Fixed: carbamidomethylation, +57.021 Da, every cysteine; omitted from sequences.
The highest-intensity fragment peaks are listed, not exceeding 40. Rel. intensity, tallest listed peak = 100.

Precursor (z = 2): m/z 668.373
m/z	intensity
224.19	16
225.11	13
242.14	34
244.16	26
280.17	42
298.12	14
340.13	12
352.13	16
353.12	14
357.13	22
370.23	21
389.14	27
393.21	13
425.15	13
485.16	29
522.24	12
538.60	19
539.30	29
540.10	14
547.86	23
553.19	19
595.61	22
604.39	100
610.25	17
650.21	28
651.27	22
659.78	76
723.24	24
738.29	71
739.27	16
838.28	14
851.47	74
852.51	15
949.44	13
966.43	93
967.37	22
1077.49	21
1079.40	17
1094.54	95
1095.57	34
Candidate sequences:
- KLQDLANSYRK: 0.99
Modified residues: none | Elemental formula: C58H98N18O18 | Cleavages seen: 6 of 10 | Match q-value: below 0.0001 | Observed mass: 1334.731 Da | Order not fixed by the main ion series: A6-N7, S8-K11
Assignments: 553.19 y4 | 738.29 y6 | 851.47 y7 | 966.43 y8 | 1094.54 y9 | 547.86 y9^2 | 604.39 y10^2 | 242.14 b2 | 370.23 b3 | 485.16 b4 | 949.44 y8-NH3 | 1077.49 y9-NH3 | 224.19 b2-H2O | 352.13 b3-H2O | 659.78 precursor-H2O^2 | 739.27 y6 iso1 | 852.51 y7 iso1 | 967.37 y8 iso1 | 1095.57 y9 iso1

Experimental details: The sample under study is from Bacillus subtilis subsp. subtilis NCIB 3610 = ATCC 6051 = DSM 10. Enzyme: trypsin. The peptide ions were fragmented by HCD. MS2 resolution: low (0.5 m/z tolerance).